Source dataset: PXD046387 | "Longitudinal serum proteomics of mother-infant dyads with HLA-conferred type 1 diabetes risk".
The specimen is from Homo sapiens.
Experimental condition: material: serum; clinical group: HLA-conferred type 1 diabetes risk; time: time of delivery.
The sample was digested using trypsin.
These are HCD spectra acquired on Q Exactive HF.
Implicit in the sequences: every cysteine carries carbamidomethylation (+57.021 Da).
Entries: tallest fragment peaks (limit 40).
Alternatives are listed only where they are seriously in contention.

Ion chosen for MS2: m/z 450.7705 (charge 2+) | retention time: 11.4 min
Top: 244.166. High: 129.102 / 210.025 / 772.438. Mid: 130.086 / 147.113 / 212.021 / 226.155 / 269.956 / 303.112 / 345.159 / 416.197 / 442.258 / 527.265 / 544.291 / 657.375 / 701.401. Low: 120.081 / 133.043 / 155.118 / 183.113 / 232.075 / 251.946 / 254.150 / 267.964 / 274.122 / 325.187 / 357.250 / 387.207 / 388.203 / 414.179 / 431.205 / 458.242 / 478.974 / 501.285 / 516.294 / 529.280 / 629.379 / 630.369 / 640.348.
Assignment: KAACLLPK [high]
Elemental formula: C40H73N11O10S | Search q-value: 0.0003 | Source protein: Albumin (ALB, P02768) | Protein positions: 198-205 | Species: Homo sapiens | Neutral mass: 899.526 Da | Cleavage: one end was not made by the enzyme | Order not fixed by the main ion series: none
Interpreted peaks: y2 at 244.166 | y1-H2O at 129.102 | y7 at 772.438 | b6 at 657.375 | y1 at 147.113 | y6 at 701.401 | y2-H2O at 226.155 | int ACL at 345.159 | int AACL at 416.197 | b5 at 544.291 | int AAC at 303.112 | precursor-NH3^2+ at 442.258 | y1-NH3 at 130.086 | b5-NH3 at 527.265 | a6 at 629.379 | int ACLL at 458.242 | b3-NH3 at 254.150 | int AC at 232.075 | y5 at 630.369 | b4-NH3 at 414.179 | y3 at 357.250 | imm. C(cam) at 133.043 | int CLL at 387.207 | int CL at 274.122 | b4 at 431.205 | b2-NH3 at 183.113 | b6-NH3 at 640.348 | a5 at 516.294